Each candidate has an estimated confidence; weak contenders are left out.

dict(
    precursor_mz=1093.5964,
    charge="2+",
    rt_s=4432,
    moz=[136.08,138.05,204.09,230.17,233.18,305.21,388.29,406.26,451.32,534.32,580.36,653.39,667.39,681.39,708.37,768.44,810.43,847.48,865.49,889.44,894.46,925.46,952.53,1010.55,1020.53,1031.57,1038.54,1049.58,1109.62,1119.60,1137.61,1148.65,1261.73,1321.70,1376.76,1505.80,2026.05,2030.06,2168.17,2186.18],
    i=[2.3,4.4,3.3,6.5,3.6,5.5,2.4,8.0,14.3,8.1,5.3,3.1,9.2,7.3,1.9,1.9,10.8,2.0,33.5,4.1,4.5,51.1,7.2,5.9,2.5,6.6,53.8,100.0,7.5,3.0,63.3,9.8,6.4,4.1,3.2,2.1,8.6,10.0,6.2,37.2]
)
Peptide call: (tmtpro)-TQFEDLVPSPTSEK(tmtpro) [confident, 99%]
Modifications: a TMTpro tag on the N-terminus and a TMTpro tag on K14
Chemical formula: C85[13C]14H158N18[15N]4O32
Precursor mass error: +0.9 ppm
Explained intensity: 89%
Cleavages seen: 13 of 13
Source protein: Dystrobrevin, alpha (Dtna, A0A8I6AQU5)
Location: 651-664
Species: Rattus norvegicus
Precursor neutral mass: 2185.178 Da
Residues whose order the peaks leave open: none
What each peak is:
305.21 → tag ion
406.26 → b1
451.32 → y1
534.32 → b2
580.36 → y2
653.39 → a3
667.39 → y3
681.39 → b3
768.44 → y4
810.43 → b4
847.48 → y5-18
865.49 → y5
925.46 → b5
952.53 → y6
1010.55 → a6
1020.53 → b6-18
1031.57 → y7-18
1038.54 → b6
1049.58 → y7
1109.62 → a7
1119.60 → b7-18
1137.61 → b7
1148.65 → y8
1261.73 → y9
1321.70 → b9
1376.76 → y10
1505.80 → y11
2186.18 → precursor

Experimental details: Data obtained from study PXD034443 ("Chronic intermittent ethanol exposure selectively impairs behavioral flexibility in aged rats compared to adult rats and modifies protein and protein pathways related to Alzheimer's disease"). The sample comes from Rattus norvegicus. Sample conditions: material: hippocampus; time: young adult (8 weeks old at start); tmt mix: ethanol gavage and water gavage rats; fraction: 23. Peptides were produced with trypsin as the protease. Acquisition instrument: Q Exactive HF.